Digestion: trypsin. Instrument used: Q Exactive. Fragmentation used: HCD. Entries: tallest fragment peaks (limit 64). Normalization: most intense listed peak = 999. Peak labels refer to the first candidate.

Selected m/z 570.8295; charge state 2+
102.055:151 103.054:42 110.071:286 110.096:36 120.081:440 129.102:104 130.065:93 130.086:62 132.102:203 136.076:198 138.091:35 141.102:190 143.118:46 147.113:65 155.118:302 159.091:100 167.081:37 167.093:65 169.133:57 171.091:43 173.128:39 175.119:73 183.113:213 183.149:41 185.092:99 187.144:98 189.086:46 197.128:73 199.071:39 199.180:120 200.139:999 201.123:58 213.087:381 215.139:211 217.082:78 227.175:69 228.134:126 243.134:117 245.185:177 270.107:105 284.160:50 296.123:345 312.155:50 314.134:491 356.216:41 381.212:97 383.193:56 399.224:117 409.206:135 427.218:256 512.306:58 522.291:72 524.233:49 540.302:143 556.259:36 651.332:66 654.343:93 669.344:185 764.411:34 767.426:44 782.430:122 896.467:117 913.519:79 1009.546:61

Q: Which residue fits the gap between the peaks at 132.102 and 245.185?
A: The residue matching the gap of 113.083 is leucine or isoleucine (L/I), residue mass 113.084.

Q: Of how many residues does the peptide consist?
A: It contains 10 residues.

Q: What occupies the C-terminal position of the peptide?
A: Residue: leucine or isoleucine (L/I).

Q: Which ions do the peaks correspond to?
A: {"132.102": "y1", "245.185": "y2", "913.519": "y8", "228.134": "b2", "654.343": "b6", "767.426": "b7", "896.467": "b8", "1009.546": "b9", "227.175": "y2-H2O", "356.216": "y3-H2O", "524.233": "b5-NH3", "200.139": "a2", "296.123": "internal PDT-H2O", "314.134": "internal PDT", "427.218": "internal IPDT", "540.302": "internal PDTLI", "669.344": "internal PDTLIE", "102.055": "imm. E"}

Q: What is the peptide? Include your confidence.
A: NIPDTLIELI (confidence 99%)